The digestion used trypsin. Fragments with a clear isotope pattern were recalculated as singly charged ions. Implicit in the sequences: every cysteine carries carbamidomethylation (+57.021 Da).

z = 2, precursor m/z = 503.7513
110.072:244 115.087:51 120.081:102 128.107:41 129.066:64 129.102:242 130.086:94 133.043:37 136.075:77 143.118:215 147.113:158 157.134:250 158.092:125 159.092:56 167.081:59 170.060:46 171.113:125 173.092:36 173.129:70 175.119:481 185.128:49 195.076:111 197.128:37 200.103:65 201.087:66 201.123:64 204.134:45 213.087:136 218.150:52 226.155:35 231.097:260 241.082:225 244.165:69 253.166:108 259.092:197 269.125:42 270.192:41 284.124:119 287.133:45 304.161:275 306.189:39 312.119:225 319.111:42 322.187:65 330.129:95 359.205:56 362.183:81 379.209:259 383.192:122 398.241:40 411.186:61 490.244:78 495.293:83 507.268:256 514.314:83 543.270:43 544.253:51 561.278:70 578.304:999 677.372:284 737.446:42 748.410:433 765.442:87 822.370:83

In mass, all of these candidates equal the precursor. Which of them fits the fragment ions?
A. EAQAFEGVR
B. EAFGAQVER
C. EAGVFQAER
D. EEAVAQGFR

Answer: D (EEAVAQGFR).

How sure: 99%
Fragment annotation:
| m/z | ion |
|---|---|
| 120.081 | Imm-F |
| 143.118 | internal AV-CO |
| 158.092 | y1-NH3 |
| 171.113 | internal AV |
| 173.092 | internal EA-CO |
| 175.119 | y1 |
| 200.103 | internal AQ |
| 201.087 | internal EA |
| 231.097 | a2 |
| 241.082 | b2-H2O |
| 259.092 | b2 |
| 312.119 | b3-H2O |
| 322.187 | y2 |
| 330.129 | b3 |
| 362.183 | y3-NH3 |
| 379.209 | y3 |
| 411.186 | b4-H2O |
| 490.244 | y4-NH3 |
| 507.268 | y4 |
| 561.278 | y5-NH3 |
| 578.304 | y5 |
| 677.372 | y6 |
| 748.410 | y7 |